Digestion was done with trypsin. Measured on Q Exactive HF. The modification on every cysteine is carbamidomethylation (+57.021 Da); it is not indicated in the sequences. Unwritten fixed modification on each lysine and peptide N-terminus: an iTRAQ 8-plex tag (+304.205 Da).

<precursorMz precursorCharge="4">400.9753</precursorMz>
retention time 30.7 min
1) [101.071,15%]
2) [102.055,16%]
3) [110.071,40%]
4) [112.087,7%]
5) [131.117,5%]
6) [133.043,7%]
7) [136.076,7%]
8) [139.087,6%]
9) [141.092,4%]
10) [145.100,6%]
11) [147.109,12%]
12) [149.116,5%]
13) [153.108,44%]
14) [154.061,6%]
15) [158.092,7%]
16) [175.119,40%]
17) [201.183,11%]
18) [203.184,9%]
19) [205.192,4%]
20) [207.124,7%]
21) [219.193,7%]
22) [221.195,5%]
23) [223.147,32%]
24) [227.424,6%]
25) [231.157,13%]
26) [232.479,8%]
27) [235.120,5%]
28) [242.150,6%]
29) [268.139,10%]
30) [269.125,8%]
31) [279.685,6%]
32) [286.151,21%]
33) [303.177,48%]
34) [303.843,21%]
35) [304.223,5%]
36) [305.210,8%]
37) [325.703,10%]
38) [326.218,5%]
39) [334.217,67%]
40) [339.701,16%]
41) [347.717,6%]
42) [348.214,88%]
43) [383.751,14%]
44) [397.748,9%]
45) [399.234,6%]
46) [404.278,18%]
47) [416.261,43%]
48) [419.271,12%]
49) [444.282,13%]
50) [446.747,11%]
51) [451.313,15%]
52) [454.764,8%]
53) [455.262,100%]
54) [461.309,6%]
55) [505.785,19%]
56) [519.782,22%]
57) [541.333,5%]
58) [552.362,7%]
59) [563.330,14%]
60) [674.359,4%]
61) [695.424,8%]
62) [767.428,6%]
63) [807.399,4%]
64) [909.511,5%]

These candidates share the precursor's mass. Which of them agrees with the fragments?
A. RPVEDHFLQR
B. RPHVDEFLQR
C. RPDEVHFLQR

Which one? B, RPHVDEFLQR. Series b and y, matched ions: 8 for A, 16 for B and 8 for C.

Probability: 99%
What each peak is:
101.071 Q immonium
102.055 E immonium
110.071 H immonium
112.087 R-NH3 immonium
158.092 y1-NH3
175.119 y1
207.124 internal-PH-CO
231.157 b1²⁺
232.479 b3³⁺
235.120 internal-PH
242.150 internal-LQ
279.685 b2²⁺
286.151 y2-NH3
303.177 y2
303.843 b5³⁺
305.210 tag ion
339.701 b3-NH3²⁺
348.214 b3²⁺
397.748 b4²⁺
399.234 y3-NH3
416.261 y3
446.747 b5-NH3²⁺
455.262 b5²⁺
461.309 b1
519.782 b6²⁺
541.333 b2-NH3
563.330 y4
674.359 y5-H2O
695.424 b3
807.399 y6
909.511 b5